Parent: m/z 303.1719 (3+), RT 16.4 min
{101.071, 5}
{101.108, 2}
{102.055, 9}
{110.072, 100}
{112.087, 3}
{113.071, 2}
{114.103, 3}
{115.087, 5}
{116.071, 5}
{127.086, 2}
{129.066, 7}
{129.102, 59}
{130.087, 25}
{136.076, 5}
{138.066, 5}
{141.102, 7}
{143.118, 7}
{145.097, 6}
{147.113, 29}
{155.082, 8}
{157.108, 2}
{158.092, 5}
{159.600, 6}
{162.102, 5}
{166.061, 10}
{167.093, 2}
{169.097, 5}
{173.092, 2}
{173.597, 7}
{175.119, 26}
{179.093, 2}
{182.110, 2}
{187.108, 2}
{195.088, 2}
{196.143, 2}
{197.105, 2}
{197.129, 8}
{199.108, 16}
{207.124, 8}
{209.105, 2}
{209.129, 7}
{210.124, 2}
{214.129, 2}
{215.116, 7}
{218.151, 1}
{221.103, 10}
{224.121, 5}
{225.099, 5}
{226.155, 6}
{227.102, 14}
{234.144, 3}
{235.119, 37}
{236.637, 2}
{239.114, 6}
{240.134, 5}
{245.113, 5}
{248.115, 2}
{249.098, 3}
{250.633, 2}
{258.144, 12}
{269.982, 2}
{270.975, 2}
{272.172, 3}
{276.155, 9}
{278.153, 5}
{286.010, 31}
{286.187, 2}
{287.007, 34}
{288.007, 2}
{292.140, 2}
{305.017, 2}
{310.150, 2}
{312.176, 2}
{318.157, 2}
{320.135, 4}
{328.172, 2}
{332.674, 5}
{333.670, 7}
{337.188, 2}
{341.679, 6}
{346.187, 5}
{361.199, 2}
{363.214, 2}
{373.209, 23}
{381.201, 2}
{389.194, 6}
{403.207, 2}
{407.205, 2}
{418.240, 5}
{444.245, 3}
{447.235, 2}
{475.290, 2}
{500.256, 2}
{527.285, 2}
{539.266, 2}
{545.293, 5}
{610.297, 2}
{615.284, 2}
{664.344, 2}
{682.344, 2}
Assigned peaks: a1+ at 101.108; imm. E at 102.055; imm. H at 110.072; y1-H2O+ at 129.102; y1-NH3+ at 130.087; y1+ at 147.113; b3-NH3++ at 173.597; b3++ at 182.110; y3++ at 187.108; b2-NH3+ at 209.129; b4-NH3++ at 224.121; b2+ at 226.155; y2-H2O+ at 258.144; y2+ at 276.155; HTA-H2O internal at 292.140; HTA internal at 310.150; y6-H2O++ at 332.674; y6++ at 341.679; b3-NH3+ at 346.187; b3+ at 363.214; y3+ at 373.209; b7++ at 381.201; PHTA internal at 407.205; y4+ at 444.245; b4-NH3+ at 447.235; y5-H2O+ at 527.285; y5+ at 545.293; y6-H2O+ at 664.344
Best hit: KPHTAPEK
Reliability: confident
Modified residues: none
Chemical formula: C40H66N12O12
Calculated monoisotopic mass: 906.4923 Da
Precursor error: +1.7 ppm
Bonds covered: 6 of 7
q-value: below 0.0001
Observed mass: 906.494 Da

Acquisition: Derived from Mus musculus. The study asks which hippocampal proteins change during kainate-induced epileptogenesis in mice, and how two putative antiepileptogenic drugs (PSD95BP and the iNOS inhibitor 1400W) modify these changes. Mice received kainic acid or water (control), then PSD95BP, 1400W or vehicle, with n=4 per group. Hippocampi were collected 7 days after status epilepticus for label-free proteomics. Sample details: strain: C57BL/6J; material: hippocampus; time: 7 days after status epilepticus induction. The proteins were cleaved with trypsin. Acquisition was done on Q Exactive.